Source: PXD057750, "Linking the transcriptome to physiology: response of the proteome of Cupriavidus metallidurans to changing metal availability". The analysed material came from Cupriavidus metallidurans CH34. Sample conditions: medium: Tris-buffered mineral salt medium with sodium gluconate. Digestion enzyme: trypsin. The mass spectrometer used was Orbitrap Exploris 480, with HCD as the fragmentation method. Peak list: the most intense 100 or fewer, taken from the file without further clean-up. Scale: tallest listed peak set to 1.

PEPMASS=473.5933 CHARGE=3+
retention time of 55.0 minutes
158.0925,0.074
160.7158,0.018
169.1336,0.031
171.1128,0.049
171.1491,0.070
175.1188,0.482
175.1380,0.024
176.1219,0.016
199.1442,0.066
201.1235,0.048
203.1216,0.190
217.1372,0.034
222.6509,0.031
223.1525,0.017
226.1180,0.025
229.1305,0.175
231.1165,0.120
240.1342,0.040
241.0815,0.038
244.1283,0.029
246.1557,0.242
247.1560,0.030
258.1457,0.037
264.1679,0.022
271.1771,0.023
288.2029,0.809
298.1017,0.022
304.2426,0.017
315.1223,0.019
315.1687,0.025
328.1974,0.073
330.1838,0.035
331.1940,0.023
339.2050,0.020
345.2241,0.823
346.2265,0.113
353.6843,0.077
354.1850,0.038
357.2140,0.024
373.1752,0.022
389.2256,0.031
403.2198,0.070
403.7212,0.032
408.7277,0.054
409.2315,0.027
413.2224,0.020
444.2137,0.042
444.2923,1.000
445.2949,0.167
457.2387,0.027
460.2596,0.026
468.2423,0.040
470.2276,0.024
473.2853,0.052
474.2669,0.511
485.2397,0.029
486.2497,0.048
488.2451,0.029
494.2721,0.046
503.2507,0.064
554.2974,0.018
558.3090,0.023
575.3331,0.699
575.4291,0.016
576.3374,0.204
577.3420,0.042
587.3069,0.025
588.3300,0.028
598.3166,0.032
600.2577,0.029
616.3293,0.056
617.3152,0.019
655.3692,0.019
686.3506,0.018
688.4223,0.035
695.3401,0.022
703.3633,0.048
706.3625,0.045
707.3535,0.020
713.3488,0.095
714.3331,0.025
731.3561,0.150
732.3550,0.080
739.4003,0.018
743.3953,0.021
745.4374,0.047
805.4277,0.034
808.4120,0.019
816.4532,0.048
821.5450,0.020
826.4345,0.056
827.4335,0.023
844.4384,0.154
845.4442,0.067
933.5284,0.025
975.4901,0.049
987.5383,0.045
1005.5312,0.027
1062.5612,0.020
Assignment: LDKETSGLMVVAR (0.99)
Molecular formula: C60H107N17O20S
Precursor mass error: -1.3 ppm
Backbone bonds with an ion: 10 of 12
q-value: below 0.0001
Protein: Ribosomal large subunit pseudouridine synthase D (rluD, Q1LNP0)
Order taken from the database: L1-K3
Identified fragments:
175.1188,y1
246.1557,y2
345.2241,y3
444.2923,y4
222.6509,y4++
575.3331,y5
688.4223,y6
745.4374,y7
933.5284,y9
1062.5612,y10
357.2140,b3
486.2497,b4
587.3069,b5
731.3561,b7
844.4384,b8
975.4901,b9
488.2451,b9++
158.0925,y1-NH3
229.1305,y2-NH3
328.1974,y3-NH3
558.3090,y5-NH3
339.2050,b3-H2O
468.2423,b4-H2O
713.3488,b7-H2O
714.3331,b7-NH3
826.4345,b8-H2O
201.1235,a2
703.3633,a7
171.1128,int(GL)
171.1491,int(VV-CO)
199.1442,int(VV)
203.1216,int(MV-CO)
231.1165,int(MV)
240.1342,int(KE-H2O)
244.1283,int(DK)
258.1457,int(KE)
330.1838,int(MVV)
176.1219,y1 isotope
223.1525,y4++ isotope
346.2265,y3 isotope
445.2949,y4 isotope
576.3374,y5 isotope
577.3420,y5 2nd isotope
732.3550,b7 isotope
827.4335,b8-H2O isotope
845.4442,b8 isotope